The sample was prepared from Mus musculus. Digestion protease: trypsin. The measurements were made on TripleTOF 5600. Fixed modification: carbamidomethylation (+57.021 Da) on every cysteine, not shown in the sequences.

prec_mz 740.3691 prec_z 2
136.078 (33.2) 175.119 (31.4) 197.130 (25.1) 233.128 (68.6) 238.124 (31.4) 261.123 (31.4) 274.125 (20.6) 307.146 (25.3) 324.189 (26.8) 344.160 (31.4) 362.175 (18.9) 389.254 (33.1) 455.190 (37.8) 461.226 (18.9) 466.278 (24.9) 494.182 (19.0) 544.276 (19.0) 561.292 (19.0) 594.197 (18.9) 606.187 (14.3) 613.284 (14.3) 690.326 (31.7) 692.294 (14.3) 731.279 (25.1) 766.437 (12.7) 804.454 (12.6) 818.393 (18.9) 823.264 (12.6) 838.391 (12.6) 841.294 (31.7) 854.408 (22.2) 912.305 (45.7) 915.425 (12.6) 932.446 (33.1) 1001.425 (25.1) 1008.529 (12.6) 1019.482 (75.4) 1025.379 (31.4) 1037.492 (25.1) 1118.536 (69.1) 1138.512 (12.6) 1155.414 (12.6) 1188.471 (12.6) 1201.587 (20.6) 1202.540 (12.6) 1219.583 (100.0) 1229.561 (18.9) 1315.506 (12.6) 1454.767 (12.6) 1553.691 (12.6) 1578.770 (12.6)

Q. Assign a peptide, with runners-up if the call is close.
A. M[+15.9949]ITVSNQEGDTIR - 0.90

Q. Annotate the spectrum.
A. 175.12 (y1); 197.13 (b2-CH4SO); 233.13 (a2); 261.12 (b2); 344.16 (b3-H2O); 362.18 (b3); 389.25 (y3); 544.28 (y5-NH3); 561.29 (y5); 818.39 (y7); 915.43 (y8-NH3); 932.45 (y8); 1019.48 (y9); 1118.54 (y10); 1201.59 (y11-H2O); 1219.58 (y11)

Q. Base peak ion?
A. m/z 1219.583 is labelled y11, which refers to the last 11 residues (TVSNQEGDTIR), charge 1+.

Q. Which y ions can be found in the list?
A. y1, y3, y5, y7, y8, y9, y10 and y11.

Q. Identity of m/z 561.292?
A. Assignment for m/z 561.292: y5, i.e. the last 5 residues (GDTIR), charge 1+.